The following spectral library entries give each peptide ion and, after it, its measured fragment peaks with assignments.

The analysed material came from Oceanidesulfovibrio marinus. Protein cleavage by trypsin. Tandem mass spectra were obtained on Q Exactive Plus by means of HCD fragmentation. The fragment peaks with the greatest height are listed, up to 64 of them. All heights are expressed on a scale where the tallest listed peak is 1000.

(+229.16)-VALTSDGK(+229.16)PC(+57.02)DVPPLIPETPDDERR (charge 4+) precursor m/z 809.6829
[166.113, 293] "y2++"
[175.119, 169] "y1"
[227.102, 63] "int. PE"
[230.170, 149] "cleaved tag"
[230.635, 296] "y3++"
[248.181, 45]
[280.202, 68]
[288.148, 278] "y4++"
[301.244, 49] "a1"
[308.196, 217] "int. PPL"
[328.150, 71] "int. PET"
[329.238, 132] "b1"
[331.219, 75] "y2"
[373.117, 105] "int. PC(+57.02)D"
[393.286, 76]
[394.188, 127] "y6++"
[400.275, 67] "b2"
[421.280, 235] "int. PPLI"
[444.712, 324] "y7++"
[460.261, 80] "y3"
[472.186, 71] "int. PC(+57.02)DV"
[513.360, 56] "b3"
[540.249, 44]
[548.755, 49] "y9-H2O++"
[549.250, 63] "y9-NH3++"
[557.759, 1000] "y9++"
[567.978, 89]
[568.312, 110]
[575.290, 58] "y4"
[600.331, 62]
[614.303, 84] "y10++"
[615.876, 527] "b8++"
[723.039, 43]
[723.377, 64]
[760.735, 51]
[767.896, 210] "y13++"
[787.369, 93] "y6"
[789.333, 62]
[798.674, 51]
[798.926, 82]
[801.429, 70]
[801.932, 695] "b11++"
[805.431, 108] "prec-NH3++++"
[805.678, 106] "prec-NH3++++ isotope"
[807.420, 213] "y19+++"
[816.466, 252] "b6"
[817.422, 164]
[817.935, 95]
[842.461, 55] "b12-H2O++"
[850.964, 99]
[851.466, 972] "b12++"
[899.993, 69] "b13++"
[940.403, 60]
[969.830, 57] "y24+++"
[991.064, 56]
[1003.486, 116] "y17++"
[1005.064, 311] "b15++"
[1021.197, 44] "b24+++"
[1026.863, 77]
[1061.604, 245] "b16++"
[1078.493, 61]
[1096.500, 132] "y9-H2O"
[1114.513, 296] "y9"
[1701.931, 64] "b12"
Confidence: 99%

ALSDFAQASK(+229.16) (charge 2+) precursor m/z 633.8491
[110.072, 1000]
[120.081, 199] "imm(F)"
[157.133, 319] "a2"
[175.119, 67]
[185.128, 302] "b2"
[200.103, 64]
[203.066, 52]
[219.113, 100]
[230.170, 314] "cleaved tag"
[248.181, 215]
[259.180, 46]
[263.103, 58]
[272.160, 63] "b3"
[287.175, 64]
[290.149, 49]
[316.151, 54] "int. LSD"
[334.139, 68] "int. DFA"
[347.170, 49] "int. FAQ"
[350.134, 186] "int. SDF"
[362.700, 91]
[365.718, 147]
[369.176, 81] "b4-H2O"
[376.275, 424] "y1"
[386.207, 57]
[387.187, 116] "b4"
[403.161, 67]
[421.171, 184] "int. SDFA"
[427.221, 67]
[433.297, 213]
[463.307, 690] "y2"
[484.244, 51]
[492.209, 93]
[504.242, 73]
[505.317, 117]
[506.261, 72] "a5"
[512.754, 285]
[513.255, 345]
[521.763, 190]
[534.258, 53] "b5"
[534.344, 802] "y3"
[535.760, 279]
[546.786, 63]
[547.287, 71]
[548.325, 173]
[555.298, 56]
[555.800, 110]
[569.294, 45]
[569.797, 69]
[585.338, 60]
[601.358, 122]
[611.840, 60]
[644.394, 55] "y4-H2O"
[645.376, 142] "y4-NH3"
[647.392, 175]
[662.403, 536] "y4"
[698.403, 54]
[730.429, 740]
[733.440, 458] "y5"
[760.477, 50]
[829.500, 53]
[862.416, 99]
[880.508, 106] "y6"
[933.455, 393]
[1082.565, 56] "y8"
Confidence: 99%